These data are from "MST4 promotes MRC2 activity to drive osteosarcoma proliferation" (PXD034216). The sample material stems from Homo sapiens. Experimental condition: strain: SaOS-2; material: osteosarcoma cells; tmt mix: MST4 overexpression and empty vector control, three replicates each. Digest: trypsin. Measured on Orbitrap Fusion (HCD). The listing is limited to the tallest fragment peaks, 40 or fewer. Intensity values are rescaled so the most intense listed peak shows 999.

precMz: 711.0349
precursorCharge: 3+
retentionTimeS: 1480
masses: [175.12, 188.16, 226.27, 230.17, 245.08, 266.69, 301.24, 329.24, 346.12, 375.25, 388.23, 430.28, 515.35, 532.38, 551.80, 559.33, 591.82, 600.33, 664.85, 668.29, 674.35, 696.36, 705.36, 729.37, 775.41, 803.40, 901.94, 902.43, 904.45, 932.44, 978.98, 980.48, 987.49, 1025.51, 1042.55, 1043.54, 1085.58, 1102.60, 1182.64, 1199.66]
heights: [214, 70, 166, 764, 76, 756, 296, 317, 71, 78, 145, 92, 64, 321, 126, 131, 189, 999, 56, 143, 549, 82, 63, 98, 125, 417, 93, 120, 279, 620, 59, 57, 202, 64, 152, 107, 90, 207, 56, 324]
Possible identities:
1. [TMT6plex]-VTEDEEPPTEQDK[TMT6plex]R (prob. 0.99)
Elemental formula: C84[13C]8H149N21[15N]2O34
Error: -0.8 ppm
Cleavages seen: 10 of 13
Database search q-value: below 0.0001
From protein: Importin-11 (IPO11, Q9UI26)
Protein positions: 905-918
Protein's organism: Homo sapiens
Neutral mass: 2130.083 Da
Fragment assignments: 175.12 y_1 | 230.17 intact tag | 245.08 ED internal | 266.69 y_2 2+ | 301.24 a_1 | 329.24 b_1 | 346.12 TED internal | 388.23 y_4 2+ | 430.28 b_2 | 515.35 y_2-NH3 | 532.38 y_2 | 551.80 y_7 2+ | 559.33 b_3 | 591.82 y_8-NH3 2+ | 600.33 y_8 2+ | 664.85 y_9 2+ | 668.29 PPTEQD internal | 674.35 b_4 | 705.36 parent-NH3 3+ | 729.37 y_10 2+ | 803.40 b_5 | 904.45 a_6 | 932.44 b_6 | 1085.58 y_7-NH3 | 1102.60 y_7 | 1199.66 y_8